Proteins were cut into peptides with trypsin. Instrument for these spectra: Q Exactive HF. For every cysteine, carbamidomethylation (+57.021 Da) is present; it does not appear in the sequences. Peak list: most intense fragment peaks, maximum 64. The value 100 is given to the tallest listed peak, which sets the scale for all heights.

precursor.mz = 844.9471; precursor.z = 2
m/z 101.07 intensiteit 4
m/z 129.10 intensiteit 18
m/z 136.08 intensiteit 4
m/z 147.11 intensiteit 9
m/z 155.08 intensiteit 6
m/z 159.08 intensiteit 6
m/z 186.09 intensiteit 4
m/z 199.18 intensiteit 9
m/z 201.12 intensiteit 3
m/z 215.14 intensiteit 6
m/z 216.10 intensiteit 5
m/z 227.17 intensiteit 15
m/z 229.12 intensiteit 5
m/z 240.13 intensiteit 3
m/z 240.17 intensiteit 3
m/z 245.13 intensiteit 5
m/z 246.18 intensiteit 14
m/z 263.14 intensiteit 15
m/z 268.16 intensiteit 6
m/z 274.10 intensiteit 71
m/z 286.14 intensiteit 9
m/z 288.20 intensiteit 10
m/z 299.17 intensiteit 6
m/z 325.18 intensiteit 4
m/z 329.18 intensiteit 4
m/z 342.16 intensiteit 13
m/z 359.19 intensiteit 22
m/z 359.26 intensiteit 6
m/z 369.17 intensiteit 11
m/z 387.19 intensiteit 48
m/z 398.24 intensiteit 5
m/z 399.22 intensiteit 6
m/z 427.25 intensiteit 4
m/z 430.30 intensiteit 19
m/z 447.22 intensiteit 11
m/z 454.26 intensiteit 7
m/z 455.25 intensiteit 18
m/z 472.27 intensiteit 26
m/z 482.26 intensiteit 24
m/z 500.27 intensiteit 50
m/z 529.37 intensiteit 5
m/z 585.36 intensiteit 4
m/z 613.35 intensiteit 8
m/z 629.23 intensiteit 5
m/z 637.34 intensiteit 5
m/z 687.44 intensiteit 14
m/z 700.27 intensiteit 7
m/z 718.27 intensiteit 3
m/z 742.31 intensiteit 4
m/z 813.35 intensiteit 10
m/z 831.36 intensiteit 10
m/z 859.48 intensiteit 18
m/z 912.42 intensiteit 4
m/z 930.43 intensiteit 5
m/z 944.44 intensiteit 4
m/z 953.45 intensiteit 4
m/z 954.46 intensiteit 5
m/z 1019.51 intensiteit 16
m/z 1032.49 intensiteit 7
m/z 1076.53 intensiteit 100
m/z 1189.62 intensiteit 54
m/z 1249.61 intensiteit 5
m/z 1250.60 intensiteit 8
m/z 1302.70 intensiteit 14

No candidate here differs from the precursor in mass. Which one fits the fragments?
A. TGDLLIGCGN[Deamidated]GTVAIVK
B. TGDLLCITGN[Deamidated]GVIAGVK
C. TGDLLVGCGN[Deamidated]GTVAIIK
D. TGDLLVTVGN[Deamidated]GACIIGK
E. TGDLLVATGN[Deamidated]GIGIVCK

Option A: TGDLLIGCGN[Deamidated]GTVAIVK.

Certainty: near certain
Peak assignments: y(1)-H2O 129.10; y(1) 147.11; b(2) 159.08; LL-CO internal 199.18; TV internal 201.12; LL internal 227.17; DL internal 229.12; y(2) 246.18; b(3) 274.10; GDL internal 286.14; GTVA internal 329.18; a(4) 359.19; y(3) 359.26; b(4)-H2O 369.17; b(4) 387.19; GDLL internal 399.22; y(4) 430.30; a(5) 472.27; b(5)-H2O 482.26; b(5) 500.27; y(5) 529.37; a(6) 585.36; b(6) 613.35; y(7) 687.44; y(9) 859.48; y(10) 1019.51; y(11) 1076.53; y(12) 1189.62; y(13) 1302.70